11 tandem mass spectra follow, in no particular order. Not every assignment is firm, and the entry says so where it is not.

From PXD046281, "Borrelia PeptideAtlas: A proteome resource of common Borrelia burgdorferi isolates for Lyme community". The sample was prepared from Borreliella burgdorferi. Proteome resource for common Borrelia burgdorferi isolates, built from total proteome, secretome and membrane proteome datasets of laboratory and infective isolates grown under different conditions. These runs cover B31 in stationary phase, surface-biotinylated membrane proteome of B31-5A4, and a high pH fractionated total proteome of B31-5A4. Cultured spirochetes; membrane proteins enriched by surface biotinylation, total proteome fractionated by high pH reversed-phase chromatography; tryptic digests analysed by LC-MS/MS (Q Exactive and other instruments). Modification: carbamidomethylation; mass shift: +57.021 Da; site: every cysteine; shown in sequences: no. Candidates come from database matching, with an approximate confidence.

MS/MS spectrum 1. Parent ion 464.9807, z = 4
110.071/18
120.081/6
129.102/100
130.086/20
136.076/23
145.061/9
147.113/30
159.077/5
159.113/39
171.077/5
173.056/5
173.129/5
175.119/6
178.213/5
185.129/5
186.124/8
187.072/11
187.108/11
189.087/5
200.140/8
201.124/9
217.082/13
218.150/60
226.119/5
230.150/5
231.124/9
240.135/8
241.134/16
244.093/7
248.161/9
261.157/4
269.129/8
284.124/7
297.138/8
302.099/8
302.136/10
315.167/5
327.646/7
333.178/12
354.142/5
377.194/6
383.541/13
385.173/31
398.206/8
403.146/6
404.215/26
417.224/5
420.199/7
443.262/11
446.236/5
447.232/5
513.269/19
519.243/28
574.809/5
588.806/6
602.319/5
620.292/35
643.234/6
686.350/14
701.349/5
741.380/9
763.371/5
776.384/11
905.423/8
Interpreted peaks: 110.07: Imm-H, 129.10: y1-H2O, 130.09: y1-NH3, 147.11: y1, 200.14: y2-H2O, 201.12: y2-NH3, 218.15: y2, 302.10: internal-DAD, 302.14: y6-NH3²⁺, 315.17: y3-H2O, 333.18: y3, 354.14: internal-HTD, 403.15: internal-TDAD, 404.22: y4, 519.24: y5, 602.32: y12²⁺, 620.29: y6, 701.35: y7-H2O, 776.38: y8, 905.42: y9
Likeliest peptide: [Acetyl]-EKHTDLGKEGVTDADAK with an M+1 precursor
Confidence: firm, 99%
Monoisotopic mass: 1854.8959 Da | Bonds covered: 9 of 16

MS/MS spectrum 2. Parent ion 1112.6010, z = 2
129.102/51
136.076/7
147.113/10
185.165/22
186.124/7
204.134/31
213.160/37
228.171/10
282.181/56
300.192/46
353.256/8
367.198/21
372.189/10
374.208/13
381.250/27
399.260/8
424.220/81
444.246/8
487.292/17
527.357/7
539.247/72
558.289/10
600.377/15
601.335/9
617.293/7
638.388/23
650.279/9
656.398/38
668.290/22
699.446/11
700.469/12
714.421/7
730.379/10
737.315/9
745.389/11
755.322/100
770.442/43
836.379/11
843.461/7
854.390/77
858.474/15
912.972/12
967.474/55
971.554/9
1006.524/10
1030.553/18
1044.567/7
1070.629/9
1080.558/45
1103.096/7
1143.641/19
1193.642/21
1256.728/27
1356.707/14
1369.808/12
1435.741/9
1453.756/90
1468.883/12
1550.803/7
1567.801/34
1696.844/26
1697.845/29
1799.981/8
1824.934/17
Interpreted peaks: 129.10: y1-H2O, 136.08: Imm-Y, 147.11: y1, 185.17: a2, 186.12: y2-H2O, 204.13: y2, 213.16: b2, 228.17: internal-VK, 282.18: b3-H2O, 300.19: b3, 367.20: y3, 372.19: internal-KEN, 374.21: internal-PYL, 381.25: b4-H2O, 399.26: b4, 424.22: y4, 444.25: internal-SVKE, 487.29: internal-PYLL, 527.36: b5, 539.25: y5, 600.38: internal-PYLLI, 638.39: b6-H2O, 650.28: y6-H2O, 656.40: b6, 668.29: y6, 699.45: internal-PYLLIV, 737.32: y7-H2O, 755.32: y7, 770.44: b7, 836.38: y8-H2O, 854.39: y8, 912.97: y16²⁺, 967.47: y9, 1030.55: b9, 1080.56: y10, 1103.10: precursor-H2O²⁺, 1143.64: b10, 1193.64: y11, 1256.73: b11, 1356.71: y12, 1369.81: b12, 1435.74: y13-H2O, 1453.76: y13, 1468.88: b13, 1567.80: y14, 1696.84: y15, 1697.85: y15 iso1, 1799.98: b16, 1824.93: y16
Likeliest peptide: VLSVKENPYLLIVSEN[Deamidated]GYGK with an M+1 precursor
Confidence: firm, 99%
Monoisotopic mass: 2222.1835 Da | Bonds covered: 18 of 19

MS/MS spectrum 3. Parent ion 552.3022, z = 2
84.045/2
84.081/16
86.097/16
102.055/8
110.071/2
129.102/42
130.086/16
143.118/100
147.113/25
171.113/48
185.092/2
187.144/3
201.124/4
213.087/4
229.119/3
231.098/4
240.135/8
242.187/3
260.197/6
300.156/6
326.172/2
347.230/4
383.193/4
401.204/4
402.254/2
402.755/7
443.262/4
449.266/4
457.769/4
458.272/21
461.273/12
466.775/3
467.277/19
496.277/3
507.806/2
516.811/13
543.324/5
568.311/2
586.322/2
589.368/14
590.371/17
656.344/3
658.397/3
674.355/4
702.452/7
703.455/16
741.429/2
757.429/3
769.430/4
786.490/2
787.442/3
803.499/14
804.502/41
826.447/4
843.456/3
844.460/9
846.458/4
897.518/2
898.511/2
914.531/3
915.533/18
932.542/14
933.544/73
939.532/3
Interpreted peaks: 84.05: Imm-E-H2O, 84.08: Imm-K-NH3, 86.10: Imm-L/I, 102.06: Imm-E, 129.10: y1-H2O, 130.09: y1-NH3, 143.12: a1, 147.11: y1, 171.11: b1, 242.19: y2-H2O, 260.20: y2, 300.16: b2, 383.19: b3-H2O, 401.20: b3
Likeliest peptide: [Acetyl]-KETGEKELK
Confidence: firm, 99%
Monoisotopic mass: 1102.5870 Da | Mass error: +2.6 ppm | Bonds covered: 5 of 8

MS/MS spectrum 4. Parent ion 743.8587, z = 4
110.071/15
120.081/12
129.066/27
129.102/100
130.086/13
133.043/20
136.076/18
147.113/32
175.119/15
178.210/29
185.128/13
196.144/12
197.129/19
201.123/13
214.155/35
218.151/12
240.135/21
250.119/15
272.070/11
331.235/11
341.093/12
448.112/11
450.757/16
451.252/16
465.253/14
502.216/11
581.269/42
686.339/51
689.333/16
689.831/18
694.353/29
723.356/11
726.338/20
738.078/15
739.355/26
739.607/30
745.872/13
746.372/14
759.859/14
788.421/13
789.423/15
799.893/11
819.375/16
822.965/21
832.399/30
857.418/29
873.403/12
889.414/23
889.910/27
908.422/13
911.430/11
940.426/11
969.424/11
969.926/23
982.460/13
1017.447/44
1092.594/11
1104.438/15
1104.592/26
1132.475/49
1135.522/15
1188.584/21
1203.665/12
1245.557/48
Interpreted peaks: none
Likeliest peptide: none found

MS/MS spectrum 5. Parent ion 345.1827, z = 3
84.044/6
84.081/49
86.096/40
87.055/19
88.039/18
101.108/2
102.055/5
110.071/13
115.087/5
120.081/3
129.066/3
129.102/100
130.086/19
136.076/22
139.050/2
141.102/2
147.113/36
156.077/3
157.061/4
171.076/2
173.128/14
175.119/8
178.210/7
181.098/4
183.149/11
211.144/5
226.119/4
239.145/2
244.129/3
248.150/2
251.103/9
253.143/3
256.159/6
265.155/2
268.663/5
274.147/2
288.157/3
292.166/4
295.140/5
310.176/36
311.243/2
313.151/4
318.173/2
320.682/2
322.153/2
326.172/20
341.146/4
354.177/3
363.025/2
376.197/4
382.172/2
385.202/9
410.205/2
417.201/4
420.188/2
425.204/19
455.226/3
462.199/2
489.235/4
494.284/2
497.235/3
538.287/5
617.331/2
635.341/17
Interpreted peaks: 84.08: Imm-K-NH3, 86.10: Imm-L/I, 101.11: a1, 120.08: Imm-F, 129.10: y1-H2O, 130.09: y1-NH3, 136.08: Imm-Y, 147.11: y1, 274.15: b2-H2O, 292.17: b2, 310.18: y2, 354.18: b6-NH3²⁺, 425.20: y3
Likeliest peptide: KYFLGN[Deamidated]YK
Confidence: good, 95%
Monoisotopic mass: 1032.5280 Da | Mass error: -1.7 ppm | Bonds covered: 4 of 7

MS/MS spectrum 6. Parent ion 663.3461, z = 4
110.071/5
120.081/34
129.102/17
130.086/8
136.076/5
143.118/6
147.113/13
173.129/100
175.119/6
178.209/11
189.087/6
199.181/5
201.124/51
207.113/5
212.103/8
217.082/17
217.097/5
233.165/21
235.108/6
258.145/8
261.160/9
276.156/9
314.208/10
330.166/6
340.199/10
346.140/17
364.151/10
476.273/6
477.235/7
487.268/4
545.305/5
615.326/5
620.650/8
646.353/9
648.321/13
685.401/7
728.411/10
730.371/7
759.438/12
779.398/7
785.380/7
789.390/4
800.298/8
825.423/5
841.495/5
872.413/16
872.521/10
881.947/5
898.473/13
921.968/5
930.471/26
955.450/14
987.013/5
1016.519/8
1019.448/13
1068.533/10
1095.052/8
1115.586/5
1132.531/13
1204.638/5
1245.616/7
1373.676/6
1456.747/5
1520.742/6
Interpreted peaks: 110.07: Imm-H, 120.08: Imm-F, 129.10: y1-H2O, 130.09: y1-NH3, 147.11: y1, 173.13: a2, 189.09: internal-SE-CO, 201.12: b2, 207.11: internal-FS-CO, 212.10: internal-PN, 217.08: internal-SE, 217.10: internal-FS-H2O, 233.17: internal-LF-CO, 235.11: internal-FS, 258.15: y2-H2O, 261.16: internal-LF, 276.16: y2, 314.21: b3, 330.17: internal-SEL, 340.20: internal-PNK, 346.14: internal-FSE-H2O, 364.15: internal-FSE, 476.27: y4, 477.24: internal-LFSE, 487.27: internal-PNKF, 615.33: internal-PNKFQ, 620.65: y16³⁺, 648.32: y6, 728.41: internal-PNKFQI, 730.37: y19³⁺, 779.40: y20³⁺, 785.38: y7, 872.41: y8, 881.95: y15²⁺, 898.47: y16-CH4SO²⁺, 930.47: y16²⁺, 955.45: y9-CH4SO, 987.01: y17²⁺, 1019.45: y9, 1068.53: y10-CH4SO, 1095.05: y19²⁺, 1132.53: y10, 1245.62: y11, 1373.68: y12, 1456.75: y13-CH4SO, 1520.74: y13
Likeliest peptide: SLLFSELPNKFQIIM[Oxidation]SHGDSIEK with an M+1 precursor
Confidence: firm, 99%
Monoisotopic mass: 2648.3520 Da | Bonds covered: 17 of 22

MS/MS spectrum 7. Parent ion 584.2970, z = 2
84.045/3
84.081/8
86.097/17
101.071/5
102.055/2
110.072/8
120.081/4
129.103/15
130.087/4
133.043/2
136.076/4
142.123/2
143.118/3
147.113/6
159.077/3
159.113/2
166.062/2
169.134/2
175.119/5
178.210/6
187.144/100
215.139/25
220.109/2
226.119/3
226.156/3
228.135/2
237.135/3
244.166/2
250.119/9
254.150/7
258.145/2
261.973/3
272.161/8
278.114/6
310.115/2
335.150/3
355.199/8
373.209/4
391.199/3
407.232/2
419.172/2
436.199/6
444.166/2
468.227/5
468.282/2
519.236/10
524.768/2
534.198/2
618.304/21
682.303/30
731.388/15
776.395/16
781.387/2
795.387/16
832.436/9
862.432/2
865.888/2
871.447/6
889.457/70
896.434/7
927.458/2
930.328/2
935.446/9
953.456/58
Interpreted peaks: none
Likeliest peptide: none found

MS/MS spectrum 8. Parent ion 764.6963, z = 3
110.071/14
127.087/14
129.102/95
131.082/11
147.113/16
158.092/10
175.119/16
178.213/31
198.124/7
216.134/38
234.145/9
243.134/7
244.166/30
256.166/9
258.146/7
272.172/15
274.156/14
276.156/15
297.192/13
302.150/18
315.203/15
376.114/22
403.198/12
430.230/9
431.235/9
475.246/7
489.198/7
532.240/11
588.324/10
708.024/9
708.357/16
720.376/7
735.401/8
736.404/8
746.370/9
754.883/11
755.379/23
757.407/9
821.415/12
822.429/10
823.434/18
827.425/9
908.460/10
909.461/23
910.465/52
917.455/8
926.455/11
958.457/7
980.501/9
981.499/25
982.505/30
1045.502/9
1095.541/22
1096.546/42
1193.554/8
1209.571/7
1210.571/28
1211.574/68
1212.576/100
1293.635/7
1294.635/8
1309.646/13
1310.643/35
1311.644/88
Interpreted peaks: none
Likeliest peptide: no peptide assigned

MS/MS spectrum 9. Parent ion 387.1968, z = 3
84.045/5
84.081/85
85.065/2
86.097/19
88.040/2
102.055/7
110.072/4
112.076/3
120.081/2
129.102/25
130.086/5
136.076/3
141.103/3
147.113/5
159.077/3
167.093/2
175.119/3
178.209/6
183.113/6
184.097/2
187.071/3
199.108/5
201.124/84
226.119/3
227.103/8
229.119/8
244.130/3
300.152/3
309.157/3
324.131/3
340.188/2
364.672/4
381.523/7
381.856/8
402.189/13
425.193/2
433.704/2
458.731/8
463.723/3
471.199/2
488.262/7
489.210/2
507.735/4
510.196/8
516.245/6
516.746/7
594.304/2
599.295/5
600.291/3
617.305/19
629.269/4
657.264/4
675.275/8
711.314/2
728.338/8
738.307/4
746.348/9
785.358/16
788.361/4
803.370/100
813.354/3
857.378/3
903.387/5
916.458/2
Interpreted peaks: 84.08: Imm-K-NH3, 129.10: y1-H2O, 130.09: y1-NH3, 136.08: Imm-Y, 147.11: y1, 199.11: y3²⁺, 226.12: b2-H2O, 227.10: b2-NH3, 244.13: b2, 381.52: precursor-NH3³⁺, 381.86: precursor-NH3³⁺ iso1, 458.73: y7²⁺, 463.72: b7²⁺, 507.74: y8-NH3²⁺, 516.25: y8²⁺, 516.75: y8²⁺ iso1, 746.35: b6-NH3, 916.46: y7
Likeliest peptide: KN[Deamidated]NKNYYSK
Confidence: firm, 98%
Monoisotopic mass: 1158.5669 Da | Mass error: +1.4 ppm | Bonds covered: 5 of 8

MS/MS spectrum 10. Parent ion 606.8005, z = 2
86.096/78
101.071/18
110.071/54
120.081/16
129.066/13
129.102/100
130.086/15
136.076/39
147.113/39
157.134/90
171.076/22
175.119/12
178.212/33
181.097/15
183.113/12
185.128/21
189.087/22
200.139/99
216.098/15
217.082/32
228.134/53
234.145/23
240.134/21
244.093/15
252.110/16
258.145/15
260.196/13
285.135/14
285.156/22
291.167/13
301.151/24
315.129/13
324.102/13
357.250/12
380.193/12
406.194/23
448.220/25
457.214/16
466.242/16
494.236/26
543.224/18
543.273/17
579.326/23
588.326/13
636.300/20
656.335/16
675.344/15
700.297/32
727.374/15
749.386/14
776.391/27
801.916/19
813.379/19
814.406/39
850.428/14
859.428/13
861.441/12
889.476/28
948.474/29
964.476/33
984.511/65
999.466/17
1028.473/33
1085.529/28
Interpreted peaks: 86.10: Imm-L/I, 129.10: y1-H2O, 130.09: y1-NH3, 136.08: Imm-Y, 147.11: y1, 157.13: a2, 185.13: b2, 457.21: y3, 636.30: y5-CH4SO, 700.30: y5, 749.39: y6-CH4SO, 813.38: y6, 850.43: y7-CH4SO, 964.48: y8-CH4SO, 1028.47: y8
Likeliest peptide: AINTINEYM[Oxidation]K
Confidence: firm, 99%
Monoisotopic mass: 1211.5856 Da | Mass error: +0.7 ppm | Bonds covered: 5 of 9

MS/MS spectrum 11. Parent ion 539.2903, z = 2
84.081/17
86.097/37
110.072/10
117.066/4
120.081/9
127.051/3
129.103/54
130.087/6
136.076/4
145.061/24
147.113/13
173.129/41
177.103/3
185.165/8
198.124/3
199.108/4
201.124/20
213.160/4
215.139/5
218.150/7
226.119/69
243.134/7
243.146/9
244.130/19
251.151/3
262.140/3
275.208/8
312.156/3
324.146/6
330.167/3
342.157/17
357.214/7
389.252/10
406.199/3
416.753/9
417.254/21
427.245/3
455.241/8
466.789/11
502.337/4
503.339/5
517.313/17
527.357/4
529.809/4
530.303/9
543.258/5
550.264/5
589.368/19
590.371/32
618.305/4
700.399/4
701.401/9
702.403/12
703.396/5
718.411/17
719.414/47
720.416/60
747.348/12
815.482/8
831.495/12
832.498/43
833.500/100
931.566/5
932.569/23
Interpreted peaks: none
Likeliest peptide: unidentified